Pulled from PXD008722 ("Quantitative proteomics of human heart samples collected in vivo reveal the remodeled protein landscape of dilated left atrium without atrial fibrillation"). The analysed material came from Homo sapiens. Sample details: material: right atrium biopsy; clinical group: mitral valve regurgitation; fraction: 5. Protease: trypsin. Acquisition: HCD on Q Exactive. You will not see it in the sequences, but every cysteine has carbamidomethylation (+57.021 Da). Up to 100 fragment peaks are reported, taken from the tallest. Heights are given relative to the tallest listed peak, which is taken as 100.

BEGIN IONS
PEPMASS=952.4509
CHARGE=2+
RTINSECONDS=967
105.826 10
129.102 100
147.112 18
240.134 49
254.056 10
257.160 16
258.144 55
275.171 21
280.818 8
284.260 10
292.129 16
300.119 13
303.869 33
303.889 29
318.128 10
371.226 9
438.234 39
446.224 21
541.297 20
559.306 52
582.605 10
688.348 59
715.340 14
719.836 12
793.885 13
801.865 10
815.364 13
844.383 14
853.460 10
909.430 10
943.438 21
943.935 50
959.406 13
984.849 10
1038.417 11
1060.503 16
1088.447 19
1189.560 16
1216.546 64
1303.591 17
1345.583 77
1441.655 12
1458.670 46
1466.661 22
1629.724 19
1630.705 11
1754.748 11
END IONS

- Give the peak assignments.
  y1-H2O	129.102
y10	1345.583
y9	1216.546
b6	688.348
y2-NH3	258.144
b5	559.306
parent-NH3++	943.935
y11	1458.670
y3	438.234
b12	1466.661
parent-H2O++	943.438
b4	446.224
y2	275.171
b5-H2O	541.297
y8	1088.447
b13	1629.724
y1	147.112
b11	1303.591
y2-H2O	257.160
b9	1060.503
int YQ	292.129
b10	1189.560
y5	715.340
y6	844.383
y12++	793.885
y7	959.406
b3-H2O	300.119
b13++	815.364
y11-NH3	1441.655
b3	318.128
int EKL	371.226

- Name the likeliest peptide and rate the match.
  STEKLEKEDENYYQK (99%)

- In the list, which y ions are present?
  y1, y2, y3, y5, y6, y7, y8, y9, y10, y11 and y12.

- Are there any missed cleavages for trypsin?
  2 in total, after K4 and K7.

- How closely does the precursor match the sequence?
  Against the calculated m/z of 952.4496, the error is +1.3 ppm.